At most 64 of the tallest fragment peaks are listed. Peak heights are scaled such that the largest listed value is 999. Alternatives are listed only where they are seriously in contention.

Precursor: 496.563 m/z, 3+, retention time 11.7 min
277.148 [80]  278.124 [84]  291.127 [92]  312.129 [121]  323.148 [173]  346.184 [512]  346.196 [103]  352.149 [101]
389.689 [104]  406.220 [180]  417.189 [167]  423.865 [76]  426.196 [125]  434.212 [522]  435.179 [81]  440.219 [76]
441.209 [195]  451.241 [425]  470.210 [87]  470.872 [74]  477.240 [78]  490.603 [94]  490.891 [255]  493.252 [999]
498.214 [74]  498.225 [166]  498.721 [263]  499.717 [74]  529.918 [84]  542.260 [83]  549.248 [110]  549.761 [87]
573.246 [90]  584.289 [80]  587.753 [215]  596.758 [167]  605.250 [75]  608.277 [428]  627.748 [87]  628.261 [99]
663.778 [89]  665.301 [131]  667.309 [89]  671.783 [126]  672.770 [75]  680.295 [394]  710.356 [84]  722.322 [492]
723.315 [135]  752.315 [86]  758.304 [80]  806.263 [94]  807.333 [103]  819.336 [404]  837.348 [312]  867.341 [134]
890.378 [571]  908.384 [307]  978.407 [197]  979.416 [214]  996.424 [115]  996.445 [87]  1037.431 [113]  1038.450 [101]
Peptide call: unknown

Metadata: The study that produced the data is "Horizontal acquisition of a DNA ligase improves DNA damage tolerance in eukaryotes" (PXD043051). The biological material was derived from Adineta vaga. Sample details: material: whole animal soluble protein extract. The protease used was trypsin. Which instrument? timsTOF Pro.